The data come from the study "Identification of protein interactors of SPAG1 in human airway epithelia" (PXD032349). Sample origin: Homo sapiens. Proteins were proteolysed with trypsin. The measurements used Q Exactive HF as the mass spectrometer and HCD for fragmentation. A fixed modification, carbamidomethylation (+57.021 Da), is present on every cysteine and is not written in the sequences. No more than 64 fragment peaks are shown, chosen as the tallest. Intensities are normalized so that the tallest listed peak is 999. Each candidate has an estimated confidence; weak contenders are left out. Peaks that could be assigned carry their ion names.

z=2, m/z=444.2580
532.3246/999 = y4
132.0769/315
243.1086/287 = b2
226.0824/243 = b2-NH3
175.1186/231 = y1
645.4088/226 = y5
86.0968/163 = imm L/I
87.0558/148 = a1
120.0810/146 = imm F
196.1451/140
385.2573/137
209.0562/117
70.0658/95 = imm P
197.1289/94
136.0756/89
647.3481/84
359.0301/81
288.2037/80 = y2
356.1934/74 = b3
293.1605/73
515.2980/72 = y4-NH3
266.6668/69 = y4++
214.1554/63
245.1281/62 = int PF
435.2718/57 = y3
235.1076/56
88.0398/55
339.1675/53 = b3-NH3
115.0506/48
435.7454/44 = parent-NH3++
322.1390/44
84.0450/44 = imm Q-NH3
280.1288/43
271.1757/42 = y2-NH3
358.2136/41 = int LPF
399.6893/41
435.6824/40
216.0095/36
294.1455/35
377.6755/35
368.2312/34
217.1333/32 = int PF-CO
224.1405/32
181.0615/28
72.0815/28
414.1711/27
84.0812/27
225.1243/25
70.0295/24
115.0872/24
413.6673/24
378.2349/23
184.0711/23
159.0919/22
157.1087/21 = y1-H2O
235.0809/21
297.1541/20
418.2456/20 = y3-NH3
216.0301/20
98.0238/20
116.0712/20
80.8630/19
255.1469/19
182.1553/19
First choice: NQLPFLR
Est. probability: 99%
Not ruled out: nothing close
Calculated monoisotopic mass: 886.5025 Da
Error: -1.2 ppm
Explained intensity: 61%
Cleavages seen: 5 of 6
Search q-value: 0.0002
Species: Homo sapiens